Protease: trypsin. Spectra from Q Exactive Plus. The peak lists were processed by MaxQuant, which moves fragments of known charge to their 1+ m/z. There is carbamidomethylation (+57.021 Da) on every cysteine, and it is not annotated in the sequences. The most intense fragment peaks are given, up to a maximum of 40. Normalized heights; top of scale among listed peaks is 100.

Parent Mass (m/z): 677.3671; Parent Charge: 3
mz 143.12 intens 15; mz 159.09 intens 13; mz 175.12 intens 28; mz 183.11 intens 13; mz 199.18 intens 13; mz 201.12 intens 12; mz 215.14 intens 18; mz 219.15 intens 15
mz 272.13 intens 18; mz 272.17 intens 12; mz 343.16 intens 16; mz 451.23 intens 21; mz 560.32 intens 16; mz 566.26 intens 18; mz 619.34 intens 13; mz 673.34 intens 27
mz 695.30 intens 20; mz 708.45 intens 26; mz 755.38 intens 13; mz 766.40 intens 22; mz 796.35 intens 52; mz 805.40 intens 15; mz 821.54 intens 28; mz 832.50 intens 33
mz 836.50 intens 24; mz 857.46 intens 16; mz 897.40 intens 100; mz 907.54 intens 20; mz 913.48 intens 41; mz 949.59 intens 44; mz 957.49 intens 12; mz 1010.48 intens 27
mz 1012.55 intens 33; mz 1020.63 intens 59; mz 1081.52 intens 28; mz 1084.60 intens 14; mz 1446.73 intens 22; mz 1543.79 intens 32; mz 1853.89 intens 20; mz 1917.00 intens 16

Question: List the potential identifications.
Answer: LPIRVELQALTTEDFER
Match probability: 0.99

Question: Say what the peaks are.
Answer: y1 at 175.12; internal-LT at 215.14; y3 at 451.23; y4 at 566.26; y5 at 695.30; b6 at 708.45; y6 at 796.35; b7 at 821.54; y7 at 897.40; b8 at 949.59; y8 at 1010.48; b9 at 1020.63; y9 at 1081.52; y16 at 1917.00

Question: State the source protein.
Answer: ATP-dependent protease ATPase subunit HslU (hslU, A0A144L5S5), residues 327 to 343.